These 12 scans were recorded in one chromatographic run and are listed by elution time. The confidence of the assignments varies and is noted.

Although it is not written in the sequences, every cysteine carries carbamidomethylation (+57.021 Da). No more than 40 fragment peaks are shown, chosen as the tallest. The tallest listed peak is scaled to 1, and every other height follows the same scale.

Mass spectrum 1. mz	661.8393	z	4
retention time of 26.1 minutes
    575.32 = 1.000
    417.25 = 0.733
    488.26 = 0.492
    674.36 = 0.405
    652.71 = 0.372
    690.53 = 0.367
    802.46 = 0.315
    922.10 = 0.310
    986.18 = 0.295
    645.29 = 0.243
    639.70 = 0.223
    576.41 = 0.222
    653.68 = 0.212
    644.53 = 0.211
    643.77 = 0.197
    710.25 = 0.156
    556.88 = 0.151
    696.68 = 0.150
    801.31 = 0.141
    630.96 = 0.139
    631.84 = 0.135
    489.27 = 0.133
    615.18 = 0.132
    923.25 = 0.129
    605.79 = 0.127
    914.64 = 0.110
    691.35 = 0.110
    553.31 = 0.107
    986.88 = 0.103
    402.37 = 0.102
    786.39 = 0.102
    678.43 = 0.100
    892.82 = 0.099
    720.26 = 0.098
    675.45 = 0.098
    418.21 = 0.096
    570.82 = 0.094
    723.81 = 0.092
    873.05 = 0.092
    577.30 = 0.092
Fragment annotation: none
What it could be: unassigned

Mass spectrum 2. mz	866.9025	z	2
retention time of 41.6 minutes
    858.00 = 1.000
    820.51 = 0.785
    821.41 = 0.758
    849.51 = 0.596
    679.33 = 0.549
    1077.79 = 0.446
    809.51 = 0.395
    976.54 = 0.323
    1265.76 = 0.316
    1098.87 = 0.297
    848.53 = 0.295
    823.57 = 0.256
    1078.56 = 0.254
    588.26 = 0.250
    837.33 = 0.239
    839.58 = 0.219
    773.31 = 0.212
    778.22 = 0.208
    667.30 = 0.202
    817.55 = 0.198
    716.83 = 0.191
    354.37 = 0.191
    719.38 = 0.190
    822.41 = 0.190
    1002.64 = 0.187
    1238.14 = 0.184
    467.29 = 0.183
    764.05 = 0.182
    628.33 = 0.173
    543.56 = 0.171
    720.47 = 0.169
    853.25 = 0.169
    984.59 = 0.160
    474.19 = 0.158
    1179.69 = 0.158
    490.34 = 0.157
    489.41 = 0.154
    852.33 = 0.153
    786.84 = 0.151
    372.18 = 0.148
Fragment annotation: none
What it could be: none found

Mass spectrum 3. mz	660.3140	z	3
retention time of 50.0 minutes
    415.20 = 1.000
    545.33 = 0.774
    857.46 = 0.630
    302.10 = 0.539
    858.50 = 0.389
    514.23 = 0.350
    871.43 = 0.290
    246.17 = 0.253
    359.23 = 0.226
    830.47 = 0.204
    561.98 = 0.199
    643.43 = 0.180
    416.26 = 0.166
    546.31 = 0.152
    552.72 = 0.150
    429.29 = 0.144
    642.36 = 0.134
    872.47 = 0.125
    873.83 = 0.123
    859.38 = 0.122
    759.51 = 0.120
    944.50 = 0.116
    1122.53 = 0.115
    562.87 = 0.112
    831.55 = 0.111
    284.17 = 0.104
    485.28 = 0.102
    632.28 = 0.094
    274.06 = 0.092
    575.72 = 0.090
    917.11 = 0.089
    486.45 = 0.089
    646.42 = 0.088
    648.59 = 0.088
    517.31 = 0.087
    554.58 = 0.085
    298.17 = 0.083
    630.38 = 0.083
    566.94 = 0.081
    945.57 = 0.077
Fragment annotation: 246.17 -> b3; 517.31 -> y9++; 643.43 -> b6
What it could be:
#1 GTSYSFTSDITLLDSTDR (unlikely)

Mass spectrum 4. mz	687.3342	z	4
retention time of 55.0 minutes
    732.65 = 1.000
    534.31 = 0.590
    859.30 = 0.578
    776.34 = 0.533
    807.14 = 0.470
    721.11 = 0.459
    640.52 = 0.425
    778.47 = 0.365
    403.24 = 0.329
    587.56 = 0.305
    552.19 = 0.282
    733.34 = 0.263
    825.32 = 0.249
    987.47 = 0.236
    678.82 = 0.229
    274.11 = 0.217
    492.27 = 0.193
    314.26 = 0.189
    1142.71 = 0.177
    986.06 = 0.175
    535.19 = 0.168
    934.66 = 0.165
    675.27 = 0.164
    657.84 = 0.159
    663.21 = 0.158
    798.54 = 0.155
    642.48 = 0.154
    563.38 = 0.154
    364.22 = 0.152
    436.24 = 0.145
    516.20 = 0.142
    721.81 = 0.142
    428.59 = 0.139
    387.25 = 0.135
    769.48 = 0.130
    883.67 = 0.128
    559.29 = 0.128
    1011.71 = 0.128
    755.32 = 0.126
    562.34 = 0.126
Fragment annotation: none
What it could be: unidentified

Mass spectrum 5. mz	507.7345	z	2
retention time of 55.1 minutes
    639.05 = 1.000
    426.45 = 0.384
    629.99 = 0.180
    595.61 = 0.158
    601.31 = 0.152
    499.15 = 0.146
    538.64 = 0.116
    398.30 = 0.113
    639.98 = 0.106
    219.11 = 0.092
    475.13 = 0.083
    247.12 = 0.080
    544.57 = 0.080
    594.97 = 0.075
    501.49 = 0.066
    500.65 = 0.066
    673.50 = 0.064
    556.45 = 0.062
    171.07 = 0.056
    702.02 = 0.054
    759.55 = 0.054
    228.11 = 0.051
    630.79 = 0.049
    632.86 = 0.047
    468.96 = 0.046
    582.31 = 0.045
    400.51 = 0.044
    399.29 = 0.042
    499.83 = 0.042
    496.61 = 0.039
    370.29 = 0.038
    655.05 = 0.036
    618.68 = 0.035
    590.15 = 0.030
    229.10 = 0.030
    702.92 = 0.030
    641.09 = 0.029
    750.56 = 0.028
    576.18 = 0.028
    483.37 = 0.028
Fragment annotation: none
What it could be: none found

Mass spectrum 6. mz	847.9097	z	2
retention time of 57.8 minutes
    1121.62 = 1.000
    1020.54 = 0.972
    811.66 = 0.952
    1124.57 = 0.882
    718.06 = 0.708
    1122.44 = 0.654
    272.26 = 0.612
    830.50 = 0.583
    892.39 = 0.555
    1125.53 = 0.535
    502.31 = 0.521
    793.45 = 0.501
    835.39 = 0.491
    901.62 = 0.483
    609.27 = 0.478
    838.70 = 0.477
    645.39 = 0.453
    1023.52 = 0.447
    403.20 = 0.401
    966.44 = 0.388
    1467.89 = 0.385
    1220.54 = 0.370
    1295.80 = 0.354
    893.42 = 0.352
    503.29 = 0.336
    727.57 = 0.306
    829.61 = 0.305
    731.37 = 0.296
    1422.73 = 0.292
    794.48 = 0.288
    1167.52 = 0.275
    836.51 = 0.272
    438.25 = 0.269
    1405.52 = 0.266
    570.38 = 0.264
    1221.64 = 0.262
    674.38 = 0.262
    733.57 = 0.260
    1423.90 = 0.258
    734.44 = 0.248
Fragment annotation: 272.26 -> y2; 502.31 -> y4; 570.38 -> b6; 674.38 -> y13-H2O++; 731.37 -> y6-NH3; 835.39 -> y7; 836.51 -> y7 isotope; 838.70 -> prec-H2O++; 966.44 -> y8; 1023.52 -> y9; 1124.57 -> y10; 1125.53 -> y10 isotope; 1405.52 -> b14-NH3; 1422.73 -> b14; 1423.90 -> b14 isotope
What it could be:
#1 LQSAGITGMSMDMVPR selected as M+1 (probable)
Elemental formula: C69H120N20O23S3; Monoisotopic mass: 1692.7997 Da; Matched intensity: 35%; Bond coverage: 6 of 15

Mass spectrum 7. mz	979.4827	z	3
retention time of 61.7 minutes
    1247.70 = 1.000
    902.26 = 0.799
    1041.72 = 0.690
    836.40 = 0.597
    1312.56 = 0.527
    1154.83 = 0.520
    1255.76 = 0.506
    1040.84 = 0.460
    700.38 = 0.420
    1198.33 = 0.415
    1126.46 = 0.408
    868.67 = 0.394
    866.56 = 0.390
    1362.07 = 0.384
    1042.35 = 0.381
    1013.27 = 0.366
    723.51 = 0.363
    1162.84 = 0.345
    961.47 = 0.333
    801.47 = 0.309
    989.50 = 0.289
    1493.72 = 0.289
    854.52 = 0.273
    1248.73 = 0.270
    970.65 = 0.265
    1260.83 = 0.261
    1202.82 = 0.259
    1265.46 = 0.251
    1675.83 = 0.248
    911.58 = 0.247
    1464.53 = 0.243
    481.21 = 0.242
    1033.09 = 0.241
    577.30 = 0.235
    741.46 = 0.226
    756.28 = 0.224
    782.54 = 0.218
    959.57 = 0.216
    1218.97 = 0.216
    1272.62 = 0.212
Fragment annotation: 723.51 -> y6; 801.47 -> b8; 836.40 -> y7; 902.26 -> y16++; 1126.46 -> y20++; 1154.83 -> y21++; 1198.33 -> y22++; 1255.76 -> y23++; 1265.46 -> b12; 1312.56 -> y24++; 1362.07 -> y25++
What it could be:
#1 ITVIDSGDTTMMPGELADRPLYEAANR (probable)
Elemental formula: C124H202N34O44S2; Monoisotopic mass: 2935.4056 Da; Matched intensity: 35%; Bond coverage: 11 of 26; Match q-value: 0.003

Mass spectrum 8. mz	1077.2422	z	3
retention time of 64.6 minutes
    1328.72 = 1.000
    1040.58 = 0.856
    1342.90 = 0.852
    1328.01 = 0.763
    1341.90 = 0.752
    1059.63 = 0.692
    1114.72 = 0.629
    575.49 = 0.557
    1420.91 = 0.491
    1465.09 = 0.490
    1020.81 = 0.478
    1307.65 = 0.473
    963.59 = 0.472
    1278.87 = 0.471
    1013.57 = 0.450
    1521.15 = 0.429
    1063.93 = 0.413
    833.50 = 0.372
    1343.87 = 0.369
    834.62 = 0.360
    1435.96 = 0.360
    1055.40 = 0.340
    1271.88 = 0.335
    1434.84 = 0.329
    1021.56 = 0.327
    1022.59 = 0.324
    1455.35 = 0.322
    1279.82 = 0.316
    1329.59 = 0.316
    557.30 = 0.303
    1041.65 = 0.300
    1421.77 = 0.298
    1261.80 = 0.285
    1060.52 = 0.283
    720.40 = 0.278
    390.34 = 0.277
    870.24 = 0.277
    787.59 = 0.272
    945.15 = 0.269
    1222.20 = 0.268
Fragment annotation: none
What it could be: unknown

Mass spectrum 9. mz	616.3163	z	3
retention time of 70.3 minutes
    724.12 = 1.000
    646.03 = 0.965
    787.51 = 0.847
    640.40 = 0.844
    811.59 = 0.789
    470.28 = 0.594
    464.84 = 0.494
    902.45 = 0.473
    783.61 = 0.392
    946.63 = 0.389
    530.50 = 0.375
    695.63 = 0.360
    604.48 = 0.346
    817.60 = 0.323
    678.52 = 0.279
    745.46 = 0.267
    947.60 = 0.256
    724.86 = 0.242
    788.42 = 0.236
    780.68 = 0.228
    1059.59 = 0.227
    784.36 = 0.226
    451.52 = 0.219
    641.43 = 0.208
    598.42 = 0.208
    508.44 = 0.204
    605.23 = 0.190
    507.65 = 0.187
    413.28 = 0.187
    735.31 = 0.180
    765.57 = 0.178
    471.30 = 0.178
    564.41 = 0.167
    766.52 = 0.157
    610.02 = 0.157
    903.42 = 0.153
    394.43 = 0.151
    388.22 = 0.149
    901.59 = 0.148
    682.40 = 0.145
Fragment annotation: none
What it could be: unknown

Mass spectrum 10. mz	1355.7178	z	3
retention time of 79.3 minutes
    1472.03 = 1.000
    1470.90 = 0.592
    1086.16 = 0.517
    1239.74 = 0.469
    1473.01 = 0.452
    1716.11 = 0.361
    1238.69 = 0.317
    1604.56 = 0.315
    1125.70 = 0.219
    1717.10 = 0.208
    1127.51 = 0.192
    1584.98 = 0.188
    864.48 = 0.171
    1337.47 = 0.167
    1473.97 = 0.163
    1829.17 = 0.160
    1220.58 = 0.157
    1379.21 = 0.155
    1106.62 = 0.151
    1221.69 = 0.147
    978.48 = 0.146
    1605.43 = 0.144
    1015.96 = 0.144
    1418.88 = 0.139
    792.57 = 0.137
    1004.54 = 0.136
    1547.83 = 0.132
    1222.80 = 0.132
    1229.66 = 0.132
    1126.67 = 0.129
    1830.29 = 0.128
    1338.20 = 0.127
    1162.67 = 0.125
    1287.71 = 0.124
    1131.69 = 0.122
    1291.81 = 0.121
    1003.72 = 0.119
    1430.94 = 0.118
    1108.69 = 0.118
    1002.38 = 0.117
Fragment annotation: none
What it could be: no reliable match

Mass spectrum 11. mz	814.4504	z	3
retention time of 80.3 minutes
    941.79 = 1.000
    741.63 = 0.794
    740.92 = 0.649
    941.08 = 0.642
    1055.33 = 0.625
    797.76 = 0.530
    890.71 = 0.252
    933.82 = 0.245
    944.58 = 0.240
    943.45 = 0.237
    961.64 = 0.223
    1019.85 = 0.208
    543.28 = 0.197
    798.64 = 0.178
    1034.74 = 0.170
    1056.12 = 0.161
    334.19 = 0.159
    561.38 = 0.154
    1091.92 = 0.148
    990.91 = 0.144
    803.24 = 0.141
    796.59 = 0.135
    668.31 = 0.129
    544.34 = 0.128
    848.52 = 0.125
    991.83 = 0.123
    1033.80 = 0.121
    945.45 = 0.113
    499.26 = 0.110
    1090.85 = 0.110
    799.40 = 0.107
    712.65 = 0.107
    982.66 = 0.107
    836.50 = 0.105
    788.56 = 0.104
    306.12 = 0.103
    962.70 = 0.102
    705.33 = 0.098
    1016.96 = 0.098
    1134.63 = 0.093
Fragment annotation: 543.28 -> b5-H2O or y9++; 561.38 -> b5; 712.65 -> y12++; 740.92 -> y13++; 788.56 -> y6; 797.76 -> y14++; 848.52 -> b7; 890.71 -> y15++; 941.08 -> y16++; 944.58 -> b8-NH3; 945.45 -> b8-NH3 isotope; 961.64 -> b8; 962.70 -> b8 isotope; 990.91 -> y17++
What it could be:
#1 LFNSVTWLGPQLLALIEHYAR (confident)
Elemental formula: C116H177N29O29; Monoisotopic mass: 2440.3267 Da; Matched intensity: 39%; Bond coverage: 7 of 20; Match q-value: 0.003

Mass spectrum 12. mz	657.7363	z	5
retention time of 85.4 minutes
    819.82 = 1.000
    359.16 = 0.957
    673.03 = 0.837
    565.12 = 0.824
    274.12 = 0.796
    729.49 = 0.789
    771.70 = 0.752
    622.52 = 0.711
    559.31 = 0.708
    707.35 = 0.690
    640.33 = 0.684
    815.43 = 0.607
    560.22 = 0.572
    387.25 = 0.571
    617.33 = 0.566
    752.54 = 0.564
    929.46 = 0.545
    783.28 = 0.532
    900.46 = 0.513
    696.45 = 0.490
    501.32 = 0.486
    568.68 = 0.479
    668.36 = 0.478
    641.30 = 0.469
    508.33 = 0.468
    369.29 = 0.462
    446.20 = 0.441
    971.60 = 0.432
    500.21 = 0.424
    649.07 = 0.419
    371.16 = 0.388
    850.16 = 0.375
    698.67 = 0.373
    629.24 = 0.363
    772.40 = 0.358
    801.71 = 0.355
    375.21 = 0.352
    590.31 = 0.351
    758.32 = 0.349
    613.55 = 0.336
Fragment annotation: 274.12 -> b3; 387.25 -> b4; 500.21 -> b5; 629.24 -> b6; 758.32 -> b7; 815.43 -> b8
What it could be:
#1 AMALIEEGIDLIVVDTAHGHTQGELDMIHR (possible)

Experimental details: Sampled organism(s): Cutibacterium granulosum DSM 20700. The digesting enzyme was trypsin. For these measurements the instrument was Orbitrap Fusion Lumos and fragmentation was done by CID. Fragment masses are of low resolution, good to about 0.5 m/z.